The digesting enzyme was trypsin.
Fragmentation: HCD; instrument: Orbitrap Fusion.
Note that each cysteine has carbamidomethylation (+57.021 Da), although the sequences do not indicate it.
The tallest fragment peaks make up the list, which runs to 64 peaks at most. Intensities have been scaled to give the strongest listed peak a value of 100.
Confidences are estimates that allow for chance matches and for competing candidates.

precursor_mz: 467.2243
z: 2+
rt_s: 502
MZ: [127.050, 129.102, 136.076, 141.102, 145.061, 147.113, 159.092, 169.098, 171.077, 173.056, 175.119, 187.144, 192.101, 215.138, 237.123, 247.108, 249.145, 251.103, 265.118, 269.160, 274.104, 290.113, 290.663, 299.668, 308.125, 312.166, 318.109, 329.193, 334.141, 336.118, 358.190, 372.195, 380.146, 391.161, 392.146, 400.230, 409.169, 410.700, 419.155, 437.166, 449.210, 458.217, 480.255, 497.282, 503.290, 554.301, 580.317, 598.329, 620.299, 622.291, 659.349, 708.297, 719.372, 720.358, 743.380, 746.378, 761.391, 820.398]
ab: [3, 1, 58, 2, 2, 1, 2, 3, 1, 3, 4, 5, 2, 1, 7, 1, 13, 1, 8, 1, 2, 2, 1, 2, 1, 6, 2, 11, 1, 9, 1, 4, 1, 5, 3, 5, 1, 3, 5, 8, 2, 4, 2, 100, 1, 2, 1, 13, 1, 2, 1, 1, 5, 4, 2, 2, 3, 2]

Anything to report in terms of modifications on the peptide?
The answer is no.

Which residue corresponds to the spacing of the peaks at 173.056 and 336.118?
They sit 163.062 apart, and that matches tyrosine (Y) (residue mass 163.063).

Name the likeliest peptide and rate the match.
GDYTPAPGR
Confidence: almost certain, 99%
Other contenders: none found

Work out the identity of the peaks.
136.076 is Y immonium; 141.102 is int. PA-CO; 145.061 is a2+; 169.098 is int. PA; 173.056 is b2+; 175.119 is y1+; 237.123 is int. YT-CO; 247.108 is int. YT-H2O; 249.145 is y5++; 265.118 is int. YT; 290.663 is y6-H2O++; 299.668 is y6++; 308.125 is a3+; 312.166 is y3-NH3+; 318.109 is b3-H2O+; 329.193 is y3+; 336.118 is b3+; 372.195 is y7-H2O++; 380.146 is int. DYT; 400.230 is y4+; 409.169 is a4+; 419.155 is b4-H2O+; 437.166 is b4+; 458.217 is precursor-H2O++; 480.255 is y5-NH3+; 497.282 is y5+; 580.317 is y6-H2O+; 598.329 is y6+; 743.380 is y7-H2O+; 761.391 is y7+

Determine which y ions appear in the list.
y1, y3, y4, y5, y6 and y7.

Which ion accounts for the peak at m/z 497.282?
The ion observed at m/z 497.282 is y5+. It represents the last 5 residues (PAPGR), charge 1+.

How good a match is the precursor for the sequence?
The error is -1.2 ppm relative to the theoretical m/z of 467.2249.